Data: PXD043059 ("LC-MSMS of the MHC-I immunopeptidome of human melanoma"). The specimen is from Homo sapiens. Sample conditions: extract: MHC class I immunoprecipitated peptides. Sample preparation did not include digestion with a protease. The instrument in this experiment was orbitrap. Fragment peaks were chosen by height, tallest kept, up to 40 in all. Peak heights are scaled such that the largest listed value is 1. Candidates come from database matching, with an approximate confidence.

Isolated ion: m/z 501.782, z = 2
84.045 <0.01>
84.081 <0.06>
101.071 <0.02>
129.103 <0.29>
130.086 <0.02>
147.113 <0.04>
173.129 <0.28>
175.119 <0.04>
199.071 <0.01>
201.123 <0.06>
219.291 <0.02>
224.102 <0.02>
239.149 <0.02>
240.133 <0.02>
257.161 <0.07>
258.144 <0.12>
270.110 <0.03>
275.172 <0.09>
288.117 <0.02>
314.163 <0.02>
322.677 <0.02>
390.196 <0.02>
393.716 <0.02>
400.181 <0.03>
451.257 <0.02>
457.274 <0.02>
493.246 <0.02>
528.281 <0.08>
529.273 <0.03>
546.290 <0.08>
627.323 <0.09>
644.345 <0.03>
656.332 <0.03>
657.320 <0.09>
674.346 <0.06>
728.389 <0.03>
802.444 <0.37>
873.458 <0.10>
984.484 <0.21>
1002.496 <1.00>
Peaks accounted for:
147.113	y1 +K
275.172	y2 +Q
390.196	y3 +D
546.290	y5 +GV
674.346	y6 +Q
802.444	y7 +K
451.257	y8^2+ +V
201.123	b2 +TV
457.274	b4 +KQ
728.389	b7 +GVD
129.103	y1-H2O
130.086	y1-NH3
257.161	y2-H2O
258.144	y2-NH3
528.281	y5-H2O
656.332	y6-H2O
657.320	y6-NH3
173.129	a2
400.181	int. QGVD
84.045	Imm-Q-NH3
84.081	Imm-K-NH3
101.071	Imm-Q
What it could be:
- TVKQGVDQK - 0.99
PTMs: none; Molecular formula: C42H75N13O15; Monoisotopic mass: 1001.5506 Da; Matched intensity: 52%; Cleavages seen: 7 of 8; Protein match: Perilipin-3 (PLIN3, O60664); Organism: Homo sapiens; Neutral mass: 1001.549 Da; Stretches of unproven order: G5-V6